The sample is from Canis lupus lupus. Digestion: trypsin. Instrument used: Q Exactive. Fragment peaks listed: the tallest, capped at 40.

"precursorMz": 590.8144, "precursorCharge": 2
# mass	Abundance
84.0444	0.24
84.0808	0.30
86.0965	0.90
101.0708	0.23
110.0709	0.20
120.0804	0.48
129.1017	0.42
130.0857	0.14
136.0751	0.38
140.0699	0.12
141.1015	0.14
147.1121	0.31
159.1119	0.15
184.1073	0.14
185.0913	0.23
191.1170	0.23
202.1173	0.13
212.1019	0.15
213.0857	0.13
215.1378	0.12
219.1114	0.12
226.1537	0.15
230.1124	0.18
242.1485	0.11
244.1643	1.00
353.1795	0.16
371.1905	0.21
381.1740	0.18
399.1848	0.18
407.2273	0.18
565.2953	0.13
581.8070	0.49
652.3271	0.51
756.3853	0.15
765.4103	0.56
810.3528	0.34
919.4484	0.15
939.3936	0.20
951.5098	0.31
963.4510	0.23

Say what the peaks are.
- 147.11: y1
- 244.16: y2
- 407.23: y3
- 565.30: y5
- 652.33: y6
- 765.41: y7
- 951.51: y9
- 230.11: b2
- 129.10: y1-H2O
- 130.09: y1-NH3
- 226.15: y2-H2O
- 212.10: b2-H2O
- 213.09: b2-NH3
- 399.18: b4-NH3
- 756.39: b8-H2O
- 919.45: b9-H2O
- 101.07: a1
- 202.12: a2
- 581.81: prec-H2O^2+
- 84.04: imm. Q-NH3
- 84.08: imm. K-NH3
- 86.10: imm. L/I
- 136.08: imm. Y

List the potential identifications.
QTSVLSSAYPK [99%]

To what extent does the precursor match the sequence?
A theoretical m/z of 590.8141 puts the error at +0.6 ppm.

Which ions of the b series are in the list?
b2.

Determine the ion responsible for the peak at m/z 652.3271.
What appears at m/z 652.3271 is y6, namely the last 6 residues (SSAYPK), charge 1+.